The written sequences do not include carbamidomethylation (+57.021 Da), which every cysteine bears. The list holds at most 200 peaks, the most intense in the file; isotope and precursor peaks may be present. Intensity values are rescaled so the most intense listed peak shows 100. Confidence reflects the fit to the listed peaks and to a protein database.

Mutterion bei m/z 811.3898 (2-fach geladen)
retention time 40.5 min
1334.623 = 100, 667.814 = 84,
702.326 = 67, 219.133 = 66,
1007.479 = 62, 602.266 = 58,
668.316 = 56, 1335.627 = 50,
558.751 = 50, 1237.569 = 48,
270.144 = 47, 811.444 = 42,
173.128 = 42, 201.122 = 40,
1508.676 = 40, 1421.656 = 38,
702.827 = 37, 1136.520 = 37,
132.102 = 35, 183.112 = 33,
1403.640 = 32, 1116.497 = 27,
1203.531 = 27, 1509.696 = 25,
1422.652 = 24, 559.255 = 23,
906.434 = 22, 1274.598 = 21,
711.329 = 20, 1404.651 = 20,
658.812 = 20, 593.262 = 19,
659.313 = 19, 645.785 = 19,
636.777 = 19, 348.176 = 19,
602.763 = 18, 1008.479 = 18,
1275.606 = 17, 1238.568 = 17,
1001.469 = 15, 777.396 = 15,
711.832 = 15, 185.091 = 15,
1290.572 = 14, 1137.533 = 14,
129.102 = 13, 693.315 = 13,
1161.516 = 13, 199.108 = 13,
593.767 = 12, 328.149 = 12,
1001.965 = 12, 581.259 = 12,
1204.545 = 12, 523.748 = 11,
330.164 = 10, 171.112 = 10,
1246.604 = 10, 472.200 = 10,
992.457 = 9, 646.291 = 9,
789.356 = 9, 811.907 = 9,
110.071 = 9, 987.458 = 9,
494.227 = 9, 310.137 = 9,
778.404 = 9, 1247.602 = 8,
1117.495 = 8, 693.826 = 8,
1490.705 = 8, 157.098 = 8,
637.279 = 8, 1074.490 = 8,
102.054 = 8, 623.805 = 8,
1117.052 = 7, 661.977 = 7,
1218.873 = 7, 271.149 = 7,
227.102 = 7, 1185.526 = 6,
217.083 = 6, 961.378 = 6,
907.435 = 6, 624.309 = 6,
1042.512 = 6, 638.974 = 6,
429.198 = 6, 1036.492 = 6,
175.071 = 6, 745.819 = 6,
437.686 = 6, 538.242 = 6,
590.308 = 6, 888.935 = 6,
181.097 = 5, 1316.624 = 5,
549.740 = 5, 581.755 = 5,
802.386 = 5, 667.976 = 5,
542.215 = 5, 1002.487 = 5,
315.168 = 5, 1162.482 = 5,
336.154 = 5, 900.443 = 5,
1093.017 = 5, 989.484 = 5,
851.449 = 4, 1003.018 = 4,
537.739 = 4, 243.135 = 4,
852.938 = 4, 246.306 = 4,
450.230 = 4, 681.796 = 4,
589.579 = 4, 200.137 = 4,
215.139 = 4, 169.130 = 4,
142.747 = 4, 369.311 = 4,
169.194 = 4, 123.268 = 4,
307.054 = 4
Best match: ISSPTETERCIESL
Chance of being right: 0.99
Modified residues: only the fixed ones
Elemental formula: C66H112N18O27S
Calculated mass: 1620.7665 Da
Error: -0.9 ppm
Matched intensity: 65%
Protein match: Protein S100-A11 (S100A11, P31949)
Position in protein: 4-17
Observed mass: 1620.765 Da
Ion assignments: 132.102 [y1], 219.133 [y2], 348.176 [y3], 777.396 [y6], 906.434 [y7], 1007.479 [y8], 1136.520 [y9], 1237.569 [y10], 1334.623 [y11], 667.814 [y11 2+], 1421.656 [y12], 711.329 [y12 2+], 1508.676 [y13], 201.122 [b2], 1161.516 [b10], 581.259 [b10 2+], 1274.598 [b11], 1403.640 [b12], 702.326 [b12 2+], 330.164 [y3-H2O], 1316.624 [y11-H2O], 658.812 [y11-H2O 2+], 183.112 [b2-H2O], 270.144 [b3-H2O], 693.315 [b12-H2O 2+], 173.128 [a2], 1246.604 [a11], 802.386 [p-H2O 2+], 157.098 [internal-SP-CO], 171.112 [internal-PT-CO], 175.071 [internal-SS], 181.097 [internal-PT-H2O], 185.091 [internal-SP], 199.108 [internal-PT], 215.139 [internal-IE-CO], 217.083 [internal-ES], 243.135 [internal-IE], 310.137 [internal-PTE-H2O], 328.149 [internal-PTE], 429.198 [internal-PTET], 102.054 [immonium E], 271.149 [b3-H2O M+1], 659.313 [y11-H2O 2+ M+1], 668.316 [y11 2+ M+1], 702.827 [b12 2+ M+1], 711.832 [y12 2+ M+1], 778.404 [y6 M+1], 907.435 [y7 M+1], 1008.479 [y8 M+1], 1137.533 [y9 M+1], 1238.568 [y10 M+1], 1247.602 [a11 M+1], 1275.606 [b11 M+1], 1335.627 [y11 M+1], 1404.651 [b12 M+1], 1422.652 [y12 M+1]

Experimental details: Organism(s): Homo sapiens. Fragmentation type: HCD.